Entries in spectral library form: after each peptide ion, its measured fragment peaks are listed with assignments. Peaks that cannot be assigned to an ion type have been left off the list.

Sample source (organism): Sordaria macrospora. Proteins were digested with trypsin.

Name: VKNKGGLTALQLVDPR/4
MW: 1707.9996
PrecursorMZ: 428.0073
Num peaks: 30
145.096 1 TA-CO internal
157.133 2 AL-CO internal
158.092 1 y_1-NH3
173.092 2 TA internal
175.119 11 y_1
185.128 1 AL internal
197.129 2 LT-H2O internal
215.102 1 VD internal
215.138 1 LT internal
228.171 2 b_2
242.149 2 LQ internal
254.161 2 y_2-H2O
255.145 4 y_2-NH3
272.171 100 y_2
387.198 3 y_3
486.265 5 y_4
547.320 1 b_11-NH3 2+
599.350 8 y_5
612.378 1 b_12 2+
697.432 2 b_7
710.388 1 y_6-NH3
727.415 1 y_6
798.470 3 b_8
851.502 4 b_9-H2O
852.495 1 b_9-NH3
869.519 24 b_9
911.531 1 y_8
954.611 8 a_10
982.612 12 b_10
1110.653 6 b_11
Estimated confidence: 99%

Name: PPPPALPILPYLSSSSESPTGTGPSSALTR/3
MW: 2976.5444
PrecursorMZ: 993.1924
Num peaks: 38
233.128 9 PY-CO internal
261.124 9 PY internal
276.166 5 y_2
286.102 2 SSE-H2O internal
304.113 3 SSE internal
357.176 3 PTGT internal
374.207 7 LPY internal
379.234 3 PPAL internal
389.251 4 y_3
461.238 4 PYLS internal
476.285 2 PPPAL internal
545.343 2 a_6
547.316 3 y_5
572.799 6 y_12 2+
573.338 28 b_6
731.402 15 y_7
783.477 13 b_8
788.426 40 y_8
868.570 6 a_9
889.472 8 y_9
896.560 93 b_9
946.492 26 y_10
1047.543 7 y_11
1126.593 12 y_12-H2O
1127.582 6 y_12-NH3
1144.595 100 y_12
1156.674 35 b_11
1213.615 3 y_13-H2O
1231.627 58 y_13
1269.765 16 b_12
1342.646 2 y_14-H2O
1360.673 16 y_14
1447.699 7 y_15
1530.848 2 b_15
1621.747 3 y_17
1691.776 1 y_18-NH3
1708.783 4 y_18
1833.977 6 b_18
Estimated confidence: 99%

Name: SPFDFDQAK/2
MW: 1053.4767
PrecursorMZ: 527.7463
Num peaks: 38
84.044 4 imm. Q-NH3
84.081 13 imm. K-NH3
101.071 4 imm. Q
120.081 72 imm. F
129.102 24 y_1-H2O
130.086 7 y_1-NH3
147.113 17 y_1
157.097 100 a_2
185.092 51 b_2
200.103 2 QA internal
200.139 3 y_2-H2O
217.133 36 PF-CO internal
218.150 16 y_2
235.107 8 FD-CO internal
244.093 5 DQ internal
245.127 11 PF internal
263.103 18 FD internal
314.148 9 b_3-H2O
315.130 2 DQA internal
328.196 9 y_3-H2O
329.182 14 y_3-NH3
332.159 7 b_3
346.208 19 y_3
360.155 14 PFD internal
378.128 4 DFD internal
391.162 6 FDQ internal
447.186 8 b_4
461.236 17 y_4
484.228 32 y_8 2+
506.189 2 DFDQ internal
608.304 52 y_5
622.251 4 PFDFD internal
705.318 2 y_6-H2O
709.284 2 b_6
723.330 93 y_6
853.376 2 y_7-NH3
870.397 100 y_7
967.448 3 y_8
Estimated confidence: 99%